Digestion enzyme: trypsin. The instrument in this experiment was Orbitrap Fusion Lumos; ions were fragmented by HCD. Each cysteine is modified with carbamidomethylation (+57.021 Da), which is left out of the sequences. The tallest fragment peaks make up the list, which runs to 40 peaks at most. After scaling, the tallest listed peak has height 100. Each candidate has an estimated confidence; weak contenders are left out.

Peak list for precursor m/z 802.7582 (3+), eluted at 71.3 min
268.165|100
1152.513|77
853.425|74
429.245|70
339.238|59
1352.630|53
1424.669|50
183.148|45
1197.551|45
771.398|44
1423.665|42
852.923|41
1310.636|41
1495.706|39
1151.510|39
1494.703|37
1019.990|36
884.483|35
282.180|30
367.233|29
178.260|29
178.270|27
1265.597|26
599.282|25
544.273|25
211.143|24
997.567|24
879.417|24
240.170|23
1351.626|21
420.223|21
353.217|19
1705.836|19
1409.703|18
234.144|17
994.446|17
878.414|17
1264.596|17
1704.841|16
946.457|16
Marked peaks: 429.245 (y4), 1197.551 (b11), 771.398 (y7), 1310.636 (b12), 884.483 (y8), 544.273 (y5), 997.567 (y9), 1409.703 (b13)
Best match: YALNHPDTVEGLVLINIDPNAK (high)
Modified residues: none | Calculated mass: 2405.2591 Da | Matched intensity: 21% | Precursor neutral mass: 2405.253 Da | Stretches of unproven order: Y1-G11, N16-I17, P19-K22
Likely co-fragmented peptide: GPLVFGEPIAASLGTDGTHYWSK [z=3] - 234.144 (y2), 268.165 (b3), 367.233 (b4), 420.223 (y3), 878.414 (y7), 1151.510 (y10), 1264.596 (y11), 1351.626 (y12)